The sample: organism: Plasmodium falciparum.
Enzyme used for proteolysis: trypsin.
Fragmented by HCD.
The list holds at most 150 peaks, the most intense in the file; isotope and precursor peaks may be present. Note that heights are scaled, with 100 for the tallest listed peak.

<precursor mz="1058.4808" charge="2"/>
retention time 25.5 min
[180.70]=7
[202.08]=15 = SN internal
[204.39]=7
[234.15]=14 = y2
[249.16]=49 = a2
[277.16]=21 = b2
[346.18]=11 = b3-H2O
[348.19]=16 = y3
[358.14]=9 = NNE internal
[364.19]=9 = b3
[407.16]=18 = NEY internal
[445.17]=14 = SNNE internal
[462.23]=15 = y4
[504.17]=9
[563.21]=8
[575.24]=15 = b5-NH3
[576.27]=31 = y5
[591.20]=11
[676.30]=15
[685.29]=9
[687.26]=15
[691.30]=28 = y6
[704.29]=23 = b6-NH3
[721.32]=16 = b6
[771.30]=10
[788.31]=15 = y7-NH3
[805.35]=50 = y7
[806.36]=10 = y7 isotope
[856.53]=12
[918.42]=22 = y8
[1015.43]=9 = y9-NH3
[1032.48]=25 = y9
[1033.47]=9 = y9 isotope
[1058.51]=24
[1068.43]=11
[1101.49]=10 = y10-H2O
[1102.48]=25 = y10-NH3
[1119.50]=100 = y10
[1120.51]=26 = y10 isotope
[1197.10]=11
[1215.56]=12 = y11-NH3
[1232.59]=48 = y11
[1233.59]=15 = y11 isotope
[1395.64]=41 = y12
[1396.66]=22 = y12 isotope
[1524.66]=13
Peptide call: YLSNNEYISNINDNNNSK (confidence 99%)
Modifications: none
Molecular formula: C88H134N26O35
Calculated monoisotopic mass: 2114.9505 Da
Error: -1.6 ppm
Intensity explained: 82%
Cleavages seen: 13 of 17
Observed mass: 2114.947 Da
Stretches of unproven order: Y1-L2, N4-E6, S17-K18